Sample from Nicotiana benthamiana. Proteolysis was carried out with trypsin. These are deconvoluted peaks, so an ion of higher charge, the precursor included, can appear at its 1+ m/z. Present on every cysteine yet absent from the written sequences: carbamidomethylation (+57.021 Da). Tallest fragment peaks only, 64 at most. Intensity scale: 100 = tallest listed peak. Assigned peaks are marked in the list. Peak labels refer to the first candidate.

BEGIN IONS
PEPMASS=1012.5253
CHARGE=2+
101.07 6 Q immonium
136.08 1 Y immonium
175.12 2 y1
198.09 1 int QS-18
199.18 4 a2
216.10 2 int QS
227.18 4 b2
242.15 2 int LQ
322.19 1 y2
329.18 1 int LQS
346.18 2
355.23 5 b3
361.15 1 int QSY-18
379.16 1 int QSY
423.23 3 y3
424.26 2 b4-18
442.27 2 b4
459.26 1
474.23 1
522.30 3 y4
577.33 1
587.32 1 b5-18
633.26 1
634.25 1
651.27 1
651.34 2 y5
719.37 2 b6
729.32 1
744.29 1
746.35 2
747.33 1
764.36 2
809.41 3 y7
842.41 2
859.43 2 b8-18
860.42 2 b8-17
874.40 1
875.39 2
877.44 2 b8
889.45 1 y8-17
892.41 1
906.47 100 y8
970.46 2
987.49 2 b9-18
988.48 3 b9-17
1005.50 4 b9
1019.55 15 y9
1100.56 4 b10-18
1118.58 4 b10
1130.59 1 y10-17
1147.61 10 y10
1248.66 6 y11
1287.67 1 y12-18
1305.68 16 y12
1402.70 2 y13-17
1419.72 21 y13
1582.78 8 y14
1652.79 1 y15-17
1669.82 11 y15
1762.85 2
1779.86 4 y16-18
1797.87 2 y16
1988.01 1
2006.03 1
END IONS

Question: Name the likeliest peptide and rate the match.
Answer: ILQSYNGTQIPGTEVTFR
Posterior probability: 0.99